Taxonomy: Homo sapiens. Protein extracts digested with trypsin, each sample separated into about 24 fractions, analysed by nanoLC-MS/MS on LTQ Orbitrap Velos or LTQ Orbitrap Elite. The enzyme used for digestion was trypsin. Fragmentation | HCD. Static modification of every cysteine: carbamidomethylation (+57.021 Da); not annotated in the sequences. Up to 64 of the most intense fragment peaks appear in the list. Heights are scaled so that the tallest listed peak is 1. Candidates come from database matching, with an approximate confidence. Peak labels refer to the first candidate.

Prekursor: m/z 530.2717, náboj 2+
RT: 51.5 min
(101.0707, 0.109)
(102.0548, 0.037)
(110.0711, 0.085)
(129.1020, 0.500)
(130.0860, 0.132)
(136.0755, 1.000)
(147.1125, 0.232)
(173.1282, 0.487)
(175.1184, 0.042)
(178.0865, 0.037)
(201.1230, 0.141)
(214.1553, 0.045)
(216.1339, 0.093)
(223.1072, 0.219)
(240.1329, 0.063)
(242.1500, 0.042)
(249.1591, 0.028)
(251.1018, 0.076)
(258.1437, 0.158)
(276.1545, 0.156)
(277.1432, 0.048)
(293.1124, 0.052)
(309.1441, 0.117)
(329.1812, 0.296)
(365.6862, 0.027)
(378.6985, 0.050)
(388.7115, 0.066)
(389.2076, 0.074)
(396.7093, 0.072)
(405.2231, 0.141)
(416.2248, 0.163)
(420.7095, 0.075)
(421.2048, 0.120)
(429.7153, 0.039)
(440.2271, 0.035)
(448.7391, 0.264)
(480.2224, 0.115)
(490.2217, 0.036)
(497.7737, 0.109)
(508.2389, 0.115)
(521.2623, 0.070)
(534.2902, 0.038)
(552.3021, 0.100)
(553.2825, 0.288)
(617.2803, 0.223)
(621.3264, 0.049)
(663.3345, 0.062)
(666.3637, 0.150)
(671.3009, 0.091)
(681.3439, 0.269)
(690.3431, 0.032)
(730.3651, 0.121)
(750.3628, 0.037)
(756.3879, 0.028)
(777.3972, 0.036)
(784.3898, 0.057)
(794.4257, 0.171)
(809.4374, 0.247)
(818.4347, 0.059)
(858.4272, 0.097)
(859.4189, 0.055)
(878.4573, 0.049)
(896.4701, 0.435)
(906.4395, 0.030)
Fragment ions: 147.1125: y1; 276.1545: y2; 552.3021: y4; 681.3439: y5; 809.4374: y6; 405.2231: y6++; 896.4701: y7; 448.7391: y7++; 251.1018: b2; 508.2389: b4; 671.3009: b5; 784.3898: b6; 129.1020: y1-H2O; 130.0860: y1-NH3; 258.1437: y2-H2O; 534.2902: y4-H2O; 663.3345: y5-H2O; 396.7093: y6-NH3++; 878.4573: y7-H2O; 440.2271: y7-NH3++; 223.1072: a2; 756.3879: a6; 521.2623: p-H2O++; 216.1339: SK internal; 293.1124: EY internal; 421.2048: KEY internal; 102.0548: imm(E); 136.0755: imm(Y)
Peptide: YSKEYIEK [confident]
Modifications: none; Chemical formula: C49H74N10O16; From protein: Phosphatidylinositol 3-kinase regulatory subunit alpha (PIK3R1, P27986); Location: 504-511; Organism: Homo sapiens